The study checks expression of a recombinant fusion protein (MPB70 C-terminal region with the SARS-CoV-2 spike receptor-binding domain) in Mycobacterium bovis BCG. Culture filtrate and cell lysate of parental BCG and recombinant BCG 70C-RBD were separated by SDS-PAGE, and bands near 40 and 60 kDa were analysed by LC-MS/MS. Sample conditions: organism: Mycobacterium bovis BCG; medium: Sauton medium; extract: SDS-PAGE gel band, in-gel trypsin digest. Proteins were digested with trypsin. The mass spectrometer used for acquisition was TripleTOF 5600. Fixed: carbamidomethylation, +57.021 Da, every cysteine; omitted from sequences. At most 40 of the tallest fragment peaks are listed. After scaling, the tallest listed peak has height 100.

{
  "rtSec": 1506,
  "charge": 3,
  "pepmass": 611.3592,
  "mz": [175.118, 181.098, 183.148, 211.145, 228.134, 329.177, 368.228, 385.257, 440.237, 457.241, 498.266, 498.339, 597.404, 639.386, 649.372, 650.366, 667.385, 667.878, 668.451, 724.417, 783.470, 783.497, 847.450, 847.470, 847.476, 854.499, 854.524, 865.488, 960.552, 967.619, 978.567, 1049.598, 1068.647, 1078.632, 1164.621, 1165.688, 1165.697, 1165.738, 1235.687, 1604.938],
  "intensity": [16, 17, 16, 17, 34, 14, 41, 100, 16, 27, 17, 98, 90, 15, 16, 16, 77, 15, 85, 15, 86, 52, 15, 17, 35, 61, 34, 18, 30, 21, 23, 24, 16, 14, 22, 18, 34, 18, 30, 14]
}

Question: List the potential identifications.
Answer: VQTGAPLPTLADAVLPLR (99%)

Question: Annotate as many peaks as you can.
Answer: 385.257 [y3], 498.339 [y4], 597.404 [y5], 783.470 [y7], 668.451 [y6], 667.385 [b7], 854.499 [y8], 368.228 [y3-NH3], 1165.697 [y11], 228.134 [b2], 960.552 [b10-H2O], 1235.687 [b13], 457.241 [b5], 1049.598 [b11], 978.567 [b10], 1164.621 [b12], 865.488 [b9], 211.145 [int(PL)], 847.470 [b9-H2O], 175.118 [y1], 183.148 [int(PL-CO)], 649.372 [b7-H2O], 1068.647 [y10], 639.386 [a7], 1604.938 [y16], 329.177 [b3]

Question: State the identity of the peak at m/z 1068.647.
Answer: m/z 1068.647 = y10; the last 10 residues (TLADAVLPLR), charge 1+.